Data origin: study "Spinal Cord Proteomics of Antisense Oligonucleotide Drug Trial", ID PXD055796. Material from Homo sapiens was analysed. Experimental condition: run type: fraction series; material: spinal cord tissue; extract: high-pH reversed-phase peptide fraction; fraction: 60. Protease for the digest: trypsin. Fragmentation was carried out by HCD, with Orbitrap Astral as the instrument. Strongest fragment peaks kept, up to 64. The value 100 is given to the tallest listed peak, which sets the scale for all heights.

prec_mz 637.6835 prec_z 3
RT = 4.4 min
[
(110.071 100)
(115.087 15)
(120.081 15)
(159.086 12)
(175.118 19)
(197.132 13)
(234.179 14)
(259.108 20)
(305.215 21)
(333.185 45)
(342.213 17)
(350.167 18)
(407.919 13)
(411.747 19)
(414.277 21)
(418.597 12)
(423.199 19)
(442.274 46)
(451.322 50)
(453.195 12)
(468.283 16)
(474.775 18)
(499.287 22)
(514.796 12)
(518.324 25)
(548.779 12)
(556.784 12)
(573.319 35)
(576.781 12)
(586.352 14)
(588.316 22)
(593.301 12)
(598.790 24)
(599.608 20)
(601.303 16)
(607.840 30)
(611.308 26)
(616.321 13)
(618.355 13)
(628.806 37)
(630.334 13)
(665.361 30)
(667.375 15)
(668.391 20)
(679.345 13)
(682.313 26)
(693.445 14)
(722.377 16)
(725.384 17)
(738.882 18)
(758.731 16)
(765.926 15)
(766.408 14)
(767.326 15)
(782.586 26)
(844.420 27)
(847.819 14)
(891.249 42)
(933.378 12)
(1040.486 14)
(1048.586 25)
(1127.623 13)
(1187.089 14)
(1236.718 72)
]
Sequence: [+304.2071]-AAAM[+15.9949]TPPEEELK[+304.2071]
Assignment confidence: confident
Calculated mass: 1910.0316 Da
Intensity explained: 18%
Bond coverage: 7 of 11
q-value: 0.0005
Neutral mass: 1910.029 Da
Order not shown by the fragments: A1-A3, P7-E8, E10-L11
Peak assignments:
m/z 451.32: y1
m/z 693.45: y3
m/z 411.75: y4^2
m/z 1048.59: y6
m/z 573.32: y7^2
m/z 518.32: b3
m/z 665.36: b4
m/z 766.41: b5
m/z 1127.62: y7-H2O
m/z 305.22: cleaved tag